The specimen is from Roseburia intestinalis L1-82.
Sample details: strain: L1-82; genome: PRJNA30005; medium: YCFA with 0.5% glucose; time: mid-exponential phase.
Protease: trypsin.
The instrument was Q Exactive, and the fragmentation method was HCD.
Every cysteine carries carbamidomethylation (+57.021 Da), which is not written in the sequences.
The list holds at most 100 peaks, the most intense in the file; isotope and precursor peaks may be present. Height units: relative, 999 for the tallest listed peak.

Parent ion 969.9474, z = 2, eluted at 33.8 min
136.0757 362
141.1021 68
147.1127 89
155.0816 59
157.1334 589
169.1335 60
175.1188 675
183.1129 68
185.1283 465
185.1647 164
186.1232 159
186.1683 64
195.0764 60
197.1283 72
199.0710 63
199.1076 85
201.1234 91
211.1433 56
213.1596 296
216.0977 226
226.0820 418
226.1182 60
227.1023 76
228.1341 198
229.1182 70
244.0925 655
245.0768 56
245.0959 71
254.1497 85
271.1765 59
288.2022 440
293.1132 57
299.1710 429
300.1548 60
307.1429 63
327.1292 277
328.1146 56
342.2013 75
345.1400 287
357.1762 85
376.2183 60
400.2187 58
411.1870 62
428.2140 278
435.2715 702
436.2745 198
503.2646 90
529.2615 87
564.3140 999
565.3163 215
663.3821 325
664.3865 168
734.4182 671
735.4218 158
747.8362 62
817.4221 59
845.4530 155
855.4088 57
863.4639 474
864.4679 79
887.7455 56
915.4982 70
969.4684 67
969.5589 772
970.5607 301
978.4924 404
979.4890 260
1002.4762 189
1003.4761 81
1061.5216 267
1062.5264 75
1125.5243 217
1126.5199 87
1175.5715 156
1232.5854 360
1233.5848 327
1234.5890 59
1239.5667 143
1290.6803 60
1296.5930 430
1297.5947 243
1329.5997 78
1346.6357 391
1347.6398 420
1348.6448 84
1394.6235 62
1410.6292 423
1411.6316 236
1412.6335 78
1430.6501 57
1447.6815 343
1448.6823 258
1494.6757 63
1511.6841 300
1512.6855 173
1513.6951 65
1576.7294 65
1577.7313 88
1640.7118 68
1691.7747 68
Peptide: ALNETNGNM(ox)DEAVEFLR
Estimated probability: 0.99
Mods: oxidation on M9
Calculated monoisotopic mass: 1937.8789 Da
Error: +0.7 ppm
Share of listed intensity explained: 78%
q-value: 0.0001
Source protein: Elongation factor Ts (tsf, C7GBS4)
Position in protein: 25-41
Species: Roseburia intestinalis
Measured neutral mass: 1937.880 Da
Fragment matches:
- a2, 157.13
- y1, 175.12
- b2, 185.13
- internal VE-CO, 201.12
- internal TN, 216.10
- internal NE-H2O, 226.08
- internal LN, 228.13
- internal VE, 229.12
- internal NE, 244.09
- internal DE, 245.08
- internal NE M+1, 245.10
- a3, 271.18
- y2, 288.20
- b3, 299.17
- internal EAV, 300.15
- internal NET-H2O, 327.13
- internal NET, 345.14
- internal LNE, 357.18
- a4, 400.22
- b4-NH3, 411.19
- b4, 428.21
- y3, 435.27
- y3 M+1, 436.27
- b5, 529.26
- y4, 564.31
- y4 M+1, 565.32
- y5, 663.38
- y5 M+1, 664.39
- y6, 734.42
- y6 M+1, 735.42
- y13-NH3++, 747.84
- y7-H2O, 845.45
- y7, 863.46
- y7 M+1, 864.47
- y8, 978.49
- y8 M+1, 979.49
- y9-CH4SO, 1061.52
- y9-CH4SO M+1, 1062.53
- y9, 1125.52
- y9 M+1, 1126.52
- y10-CH4SO, 1175.57
- y11-CH4SO, 1232.59
- y11-CH4SO M+1, 1233.58
- y11-CH4SO M+2, 1234.59
- y10, 1239.57
- y11, 1296.59
- y11 M+1, 1297.59
- y12-CH4SO, 1346.64
- y12-CH4SO M+1, 1347.64
- y12-CH4SO M+2, 1348.64
- y12, 1410.63
- y12 M+1, 1411.63
- y12 M+2, 1412.63
- y13-CH4SO, 1447.68
- y13-CH4SO M+1, 1448.68
- y13, 1511.68
- y13 M+1, 1512.69
- y13 M+2, 1513.70
- y14-CH4SO, 1576.73
- y14-CH4SO M+1, 1577.73
- y14, 1640.71